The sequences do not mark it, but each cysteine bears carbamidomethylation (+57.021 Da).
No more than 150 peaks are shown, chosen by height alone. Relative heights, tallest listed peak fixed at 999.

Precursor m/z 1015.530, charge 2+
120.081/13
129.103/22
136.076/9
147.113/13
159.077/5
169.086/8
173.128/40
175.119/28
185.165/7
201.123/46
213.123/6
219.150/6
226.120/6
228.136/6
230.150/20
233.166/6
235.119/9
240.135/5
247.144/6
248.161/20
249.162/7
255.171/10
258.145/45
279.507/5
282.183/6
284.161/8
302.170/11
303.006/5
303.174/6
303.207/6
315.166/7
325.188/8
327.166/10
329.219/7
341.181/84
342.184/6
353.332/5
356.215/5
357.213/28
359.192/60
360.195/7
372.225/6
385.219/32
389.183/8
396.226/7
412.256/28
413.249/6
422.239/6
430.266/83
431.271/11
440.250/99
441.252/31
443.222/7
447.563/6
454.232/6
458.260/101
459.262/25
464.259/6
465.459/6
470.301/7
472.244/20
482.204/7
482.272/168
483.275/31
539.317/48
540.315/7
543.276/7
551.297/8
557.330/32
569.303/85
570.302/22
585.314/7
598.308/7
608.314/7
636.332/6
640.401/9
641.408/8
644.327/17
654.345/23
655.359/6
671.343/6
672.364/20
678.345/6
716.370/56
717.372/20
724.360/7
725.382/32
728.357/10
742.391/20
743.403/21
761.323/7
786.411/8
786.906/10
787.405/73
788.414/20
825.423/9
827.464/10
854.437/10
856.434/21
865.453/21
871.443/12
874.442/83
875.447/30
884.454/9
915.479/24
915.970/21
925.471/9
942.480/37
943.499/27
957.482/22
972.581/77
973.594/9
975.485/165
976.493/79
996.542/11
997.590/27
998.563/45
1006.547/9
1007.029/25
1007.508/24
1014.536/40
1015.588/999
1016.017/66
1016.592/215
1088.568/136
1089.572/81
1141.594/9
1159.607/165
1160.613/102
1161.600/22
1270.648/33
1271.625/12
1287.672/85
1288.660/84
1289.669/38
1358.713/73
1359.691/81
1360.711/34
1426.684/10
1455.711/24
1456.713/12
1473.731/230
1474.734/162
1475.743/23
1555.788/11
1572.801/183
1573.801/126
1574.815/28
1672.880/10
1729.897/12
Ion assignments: y1 at 147.113, y2 at 248.161, y3 at 385.219, y4 at 482.272, y5 at 569.303, y6 at 716.370, y7 at 787.405, y8 at 874.442, y9 at 975.485, y10 at 1088.568, y11 at 1159.607, y12 at 1287.672, y12++ at 644.327, y13 at 1358.713, y14 at 1473.731, y15 at 1572.801, y15++ at 786.906, y18++ at 915.479, b2 at 201.123, b3 at 302.170, b4 at 359.192, b5 at 458.260, b6 at 557.330, b7 at 672.364, b8 at 743.403, b9 at 871.443, b10 at 942.480, y1-H2O at 129.103, y2-H2O at 230.150, y4-H2O at 464.259, y5-H2O at 551.297, y8-H2O at 856.434, y9-H2O at 957.482, y11-H2O at 1141.594, y12-NH3 at 1270.648, y13-NH3++ at 671.343, y14-H2O at 1455.711, y14-H2O++ at 728.357, y15-NH3 at 1555.788, b3-H2O at 284.161, b4-H2O at 341.181, b5-H2O at 440.250, b6-H2O at 539.317, b7-H2O at 654.345, b8-H2O at 725.382, b9-NH3 at 854.437, b10-NH3 at 925.471, a2 at 173.128, a5 at 430.266, precursor-NH3++ at 1007.029, internal TG at 159.077, internal PH at 235.119, internal TGV-H2O at 240.135, internal TGV at 258.145, internal TGVV at 357.213, imm. F at 120.081, y2 iso1 at 249.162, b4-H2O iso1 at 342.184, b4 iso1 at 360.195, a5 iso1 at 431.271, b5-H2O iso1 at 441.252, b5 iso1 at 459.262, y4 iso1 at 483.275, y5 iso1 at 570.302, y6 iso1 at 717.372, y7 iso1 at 788.414, y8 iso1 at 875.447, y9 iso1 at 976.493, y10 iso1 at 1089.572, y11 iso1 at 1160.613, y14-H2O iso1 at 1456.713, y14 iso1 at 1474.734, y14 iso2 at 1475.743, y15 iso1 at 1573.801, y15 iso2 at 1574.815
Suggested sequence: SLTGVVN[Deamidated]AQALTSAFSPHTK - fairly high
Mods: deamidation on N7
Calculated monoisotopic mass: 2029.0480 Da
Explained intensity: 60%
Measured neutral mass: 2029.045 Da
Order not shown by the fragments: S1-L2

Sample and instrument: This sample is of Homo sapiens origin. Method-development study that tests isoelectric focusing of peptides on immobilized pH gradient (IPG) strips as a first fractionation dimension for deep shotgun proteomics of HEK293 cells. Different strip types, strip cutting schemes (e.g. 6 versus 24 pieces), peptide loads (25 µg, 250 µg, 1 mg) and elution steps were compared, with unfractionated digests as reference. Conditions of this sample: run type: fraction series; strain: HEK293; material: cells; fraction: 19. Digested with trypsin. Fragmented using HCD.